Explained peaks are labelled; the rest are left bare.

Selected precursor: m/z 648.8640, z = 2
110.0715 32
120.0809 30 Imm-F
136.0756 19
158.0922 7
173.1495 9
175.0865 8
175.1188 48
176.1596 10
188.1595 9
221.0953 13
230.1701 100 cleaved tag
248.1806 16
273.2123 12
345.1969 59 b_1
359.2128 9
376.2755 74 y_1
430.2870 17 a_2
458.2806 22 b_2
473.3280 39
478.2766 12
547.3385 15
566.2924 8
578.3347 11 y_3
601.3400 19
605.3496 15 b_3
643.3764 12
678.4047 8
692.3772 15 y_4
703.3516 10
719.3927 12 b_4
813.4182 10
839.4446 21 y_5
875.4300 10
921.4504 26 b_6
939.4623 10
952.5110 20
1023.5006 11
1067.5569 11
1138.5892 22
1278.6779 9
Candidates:
  [TMT6plex]-DIFNSDK[TMT6plex]: secure, 99%
Elemental formula: C52[13C]8H95N11[15N]2O18
Matched intensity: 49%
Cleavages seen: 5 of 6
Residues the ladder does not order: S5-D6

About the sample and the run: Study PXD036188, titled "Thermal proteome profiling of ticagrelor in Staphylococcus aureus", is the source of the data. The biological source of the sample is Staphylococcus aureus. Cells or lysate treated with ticagrelor doses, heated across a temperature range; soluble protein collected, processed by modified SP3, trypsin-digested, TMT-labelled, analysed by shotgun LC-MS/MS on a Q Exactive Orbitrap. Sample details: tmt mix: ticagrelor doses and temperatures (2D thermal proteome profiling). Digestion of the proteins employed trypsin. The measurements were made on Q Exactive.